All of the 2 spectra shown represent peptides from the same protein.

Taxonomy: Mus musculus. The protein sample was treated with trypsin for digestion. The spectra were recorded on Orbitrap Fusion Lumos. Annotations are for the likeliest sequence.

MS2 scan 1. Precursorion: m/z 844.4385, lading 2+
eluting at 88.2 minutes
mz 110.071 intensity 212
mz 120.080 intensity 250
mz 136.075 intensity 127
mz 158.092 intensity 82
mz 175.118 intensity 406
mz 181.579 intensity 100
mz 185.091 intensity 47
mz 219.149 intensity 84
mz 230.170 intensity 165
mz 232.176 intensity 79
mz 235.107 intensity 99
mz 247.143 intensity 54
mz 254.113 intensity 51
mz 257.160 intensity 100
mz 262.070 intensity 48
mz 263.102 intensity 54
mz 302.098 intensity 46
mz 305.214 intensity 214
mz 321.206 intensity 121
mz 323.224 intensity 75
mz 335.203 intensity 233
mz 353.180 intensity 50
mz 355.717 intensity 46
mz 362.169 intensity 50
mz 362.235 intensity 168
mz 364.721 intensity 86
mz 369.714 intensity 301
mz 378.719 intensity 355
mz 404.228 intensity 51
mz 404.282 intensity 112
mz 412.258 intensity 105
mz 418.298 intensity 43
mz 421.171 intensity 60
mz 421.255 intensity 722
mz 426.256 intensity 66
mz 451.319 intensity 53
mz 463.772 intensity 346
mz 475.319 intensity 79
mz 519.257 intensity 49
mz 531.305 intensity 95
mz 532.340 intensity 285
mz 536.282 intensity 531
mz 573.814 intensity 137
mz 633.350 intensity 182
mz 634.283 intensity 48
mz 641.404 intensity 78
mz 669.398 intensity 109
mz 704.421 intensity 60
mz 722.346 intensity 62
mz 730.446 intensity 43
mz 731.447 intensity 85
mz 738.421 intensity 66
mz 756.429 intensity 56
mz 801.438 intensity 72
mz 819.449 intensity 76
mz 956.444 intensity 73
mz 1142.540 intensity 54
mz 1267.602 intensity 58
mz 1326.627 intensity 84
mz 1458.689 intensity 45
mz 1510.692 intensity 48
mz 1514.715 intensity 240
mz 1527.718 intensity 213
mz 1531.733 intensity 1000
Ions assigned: y1 +R at 175.118, y3 +FV at 421.255, y4 +D at 536.282, y6 +AD at 722.346, y8 +SF at 956.444, y10 +SV at 1142.540, y12 +PS at 1326.627, b1 +[TMTpro]-G at 362.235, b4 +PSS at 633.350, b6 +VS at 819.449, b10 at 1267.602, y1-17 at 158.092, y2-17 at 257.160, y3-17 at 404.228, y4-17 at 519.257, y5-17 at 634.283, b6-18 at 801.438, int(ADD) at 302.098, int(DFV) at 362.169, int(SFAD) at 421.171, immonium F at 120.080, cleaved tag at 305.214
Rank 1: [TMTpro]-GPSSVSFADDFVR (prob. 0.90)

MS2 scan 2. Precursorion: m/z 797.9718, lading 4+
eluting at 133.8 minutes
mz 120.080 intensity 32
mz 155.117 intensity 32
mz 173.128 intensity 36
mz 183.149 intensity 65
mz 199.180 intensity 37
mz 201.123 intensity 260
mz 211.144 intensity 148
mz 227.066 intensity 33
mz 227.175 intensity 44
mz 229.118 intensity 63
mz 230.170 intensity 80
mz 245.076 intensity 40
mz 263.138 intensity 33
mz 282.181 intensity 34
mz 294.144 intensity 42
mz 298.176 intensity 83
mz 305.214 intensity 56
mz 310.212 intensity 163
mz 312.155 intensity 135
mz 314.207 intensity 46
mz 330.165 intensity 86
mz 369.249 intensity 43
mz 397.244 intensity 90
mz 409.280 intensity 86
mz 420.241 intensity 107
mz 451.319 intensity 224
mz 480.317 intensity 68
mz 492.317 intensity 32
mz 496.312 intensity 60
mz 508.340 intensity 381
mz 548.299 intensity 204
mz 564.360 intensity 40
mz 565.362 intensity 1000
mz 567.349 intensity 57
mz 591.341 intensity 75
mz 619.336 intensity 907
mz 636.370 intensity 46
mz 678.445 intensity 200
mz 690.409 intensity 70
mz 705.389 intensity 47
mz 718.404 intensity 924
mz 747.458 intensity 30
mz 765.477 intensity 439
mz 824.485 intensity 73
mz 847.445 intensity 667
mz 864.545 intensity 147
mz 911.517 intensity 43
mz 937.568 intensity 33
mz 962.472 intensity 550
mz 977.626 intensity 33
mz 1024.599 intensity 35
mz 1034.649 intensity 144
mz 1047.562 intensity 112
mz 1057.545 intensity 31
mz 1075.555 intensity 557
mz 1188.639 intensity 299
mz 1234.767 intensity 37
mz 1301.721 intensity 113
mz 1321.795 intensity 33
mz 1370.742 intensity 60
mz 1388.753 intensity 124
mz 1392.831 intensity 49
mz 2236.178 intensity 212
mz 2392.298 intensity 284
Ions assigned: y1 +K[TMTpro] at 451.319, y2 +G at 508.340, y3 +G at 565.362, y4 +L at 678.445, y5 +S at 765.477, y6 +V at 864.545, y7 +L at 977.626, y8 +G at 1034.649, y10 +SL at 1234.767, y11 +S at 1321.795, y12 +A at 1392.831, b1 +[TMTpro]-D at 420.241, b2 +Q at 548.299, b3 +A at 619.336, b4 +V at 718.404, b5 +E at 847.445, b6 +N[Deamidated] at 962.472, b7 +I at 1075.555, b8 +L at 1188.639, b9 +L at 1301.721, b10 +S at 1388.753, y7-18^2 at 480.317, b7-18 at 1057.545, b10-18 at 1370.742, a3 at 591.341, a4 at 690.409, a7 at 1047.562, int(LS-28) at 173.128, int(PL-28) at 183.149, int(IL-28) at 199.180, int(LS) at 201.123, int(PL) at 211.144, int(EN[Deamidated]-18) at 227.066, int(IL) at 227.175, int(VE) at 229.118, int(EN[Deamidated]) at 245.076, int(LSP) at 298.176, int(PLV) at 310.212, int(LLS) at 314.207, int(SPLV) at 397.244, int(PLVV) at 409.280, int(PLVVAS) at 567.349, cleaved tag at 305.214
Rank 1: [TMTpro]-DQAVEN[Deamidated]ILLSPLVVASSLGLVSLGGK[TMTpro] (prob. 0.99)

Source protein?
Serpin H1 (Serpinh1, P19324).

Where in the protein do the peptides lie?
DQAVENILLSPLVVASSLGLVSLGGK (60-85), GPSSVSFADDFVR (135-147).

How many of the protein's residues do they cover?
Residue count: 39 covered of 417 total (9%).